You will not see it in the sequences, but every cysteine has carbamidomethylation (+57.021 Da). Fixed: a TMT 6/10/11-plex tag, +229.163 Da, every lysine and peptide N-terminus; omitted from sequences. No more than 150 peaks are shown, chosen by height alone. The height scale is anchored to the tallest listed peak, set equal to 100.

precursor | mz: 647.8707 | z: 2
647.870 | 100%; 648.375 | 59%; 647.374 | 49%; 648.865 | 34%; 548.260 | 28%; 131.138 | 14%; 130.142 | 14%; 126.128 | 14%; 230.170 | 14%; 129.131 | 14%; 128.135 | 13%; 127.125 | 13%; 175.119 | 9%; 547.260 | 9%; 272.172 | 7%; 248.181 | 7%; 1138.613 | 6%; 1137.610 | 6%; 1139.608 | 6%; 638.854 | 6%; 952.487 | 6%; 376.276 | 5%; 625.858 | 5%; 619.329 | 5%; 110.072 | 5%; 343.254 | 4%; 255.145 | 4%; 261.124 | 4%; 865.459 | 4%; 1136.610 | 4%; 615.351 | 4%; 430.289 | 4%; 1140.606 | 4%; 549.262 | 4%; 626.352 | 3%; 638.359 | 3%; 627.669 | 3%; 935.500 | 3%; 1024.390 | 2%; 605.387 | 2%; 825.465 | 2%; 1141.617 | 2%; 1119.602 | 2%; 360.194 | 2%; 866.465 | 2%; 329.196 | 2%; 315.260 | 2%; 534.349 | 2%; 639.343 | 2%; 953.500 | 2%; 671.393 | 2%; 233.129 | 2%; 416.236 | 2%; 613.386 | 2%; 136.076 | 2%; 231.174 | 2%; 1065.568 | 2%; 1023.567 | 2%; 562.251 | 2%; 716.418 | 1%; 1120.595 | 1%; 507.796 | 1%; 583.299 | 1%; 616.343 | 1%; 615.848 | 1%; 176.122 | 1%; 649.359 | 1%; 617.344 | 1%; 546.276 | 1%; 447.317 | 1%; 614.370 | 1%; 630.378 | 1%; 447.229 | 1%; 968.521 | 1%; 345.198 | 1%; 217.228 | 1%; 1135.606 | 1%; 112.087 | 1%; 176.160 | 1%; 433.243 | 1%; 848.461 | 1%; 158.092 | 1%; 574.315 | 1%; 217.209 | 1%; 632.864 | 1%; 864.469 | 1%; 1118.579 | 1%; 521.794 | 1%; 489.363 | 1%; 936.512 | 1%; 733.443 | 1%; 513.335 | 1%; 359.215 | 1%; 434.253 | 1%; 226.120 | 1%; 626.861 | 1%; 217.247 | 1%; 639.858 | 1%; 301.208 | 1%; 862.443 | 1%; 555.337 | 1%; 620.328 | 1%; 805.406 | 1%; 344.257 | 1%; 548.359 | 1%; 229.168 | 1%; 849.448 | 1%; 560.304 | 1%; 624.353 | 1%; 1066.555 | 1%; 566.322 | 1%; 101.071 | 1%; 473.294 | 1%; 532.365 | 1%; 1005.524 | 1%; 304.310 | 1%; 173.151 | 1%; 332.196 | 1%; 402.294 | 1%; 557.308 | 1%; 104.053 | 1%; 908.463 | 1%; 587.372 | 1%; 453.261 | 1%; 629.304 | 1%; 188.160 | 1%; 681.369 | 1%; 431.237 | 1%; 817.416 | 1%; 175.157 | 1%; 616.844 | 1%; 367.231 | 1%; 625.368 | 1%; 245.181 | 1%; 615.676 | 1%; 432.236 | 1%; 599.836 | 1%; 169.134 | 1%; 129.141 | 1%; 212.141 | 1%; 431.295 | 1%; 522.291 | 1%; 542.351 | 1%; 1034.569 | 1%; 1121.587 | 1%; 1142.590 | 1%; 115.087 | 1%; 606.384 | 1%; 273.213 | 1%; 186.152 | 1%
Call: LSPSGPGPTPR
How sure: confident, 99%
Modifications: only the fixed ones; Precursor mass error: +1.9 ppm; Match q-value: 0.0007; Protein match: Kelch domain containing 4 (Klhdc4, D3ZU48); Residues whose order the peaks leave open: P3-S4, P6-G7, P8-T9
Annotation: 112.087: immonium R-NH3 | 126.128: reporter | 127.125: reporter | 128.135: reporter | 129.131: reporter | 129.141: reporter | 130.142: reporter | 131.138: reporter | 158.092: y1-NH3 | 175.119: y1 | 176.122: y1 iso1 | 230.170: whole tag | 231.174: whole tag iso1 | 255.145: y2-NH3 | 272.172: y2 | 315.260: a1 | 343.254: b1 | 344.257: b1 iso1 | 402.294: a2 | 430.289: b2 | 431.295: b2 iso1 | 614.370: b4 | 624.353: y6 | 647.870: prec^2 | 648.375: prec^2 iso1 | 671.393: b5 | 681.369: y7 | 825.465: b7 | 865.459: y9 | 866.465: y9 iso1 | 952.487: y10 | 1023.567: b9

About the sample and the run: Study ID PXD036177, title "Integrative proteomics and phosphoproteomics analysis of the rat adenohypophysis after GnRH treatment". Organism of origin: Rattus norvegicus. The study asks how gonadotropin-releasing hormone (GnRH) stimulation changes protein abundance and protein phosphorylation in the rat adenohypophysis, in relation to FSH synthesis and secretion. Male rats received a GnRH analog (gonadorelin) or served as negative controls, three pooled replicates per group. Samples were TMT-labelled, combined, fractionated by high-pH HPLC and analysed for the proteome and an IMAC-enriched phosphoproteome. For digestion, trypsin was used. Instrument: Q Exactive HF; fragmentation: HCD.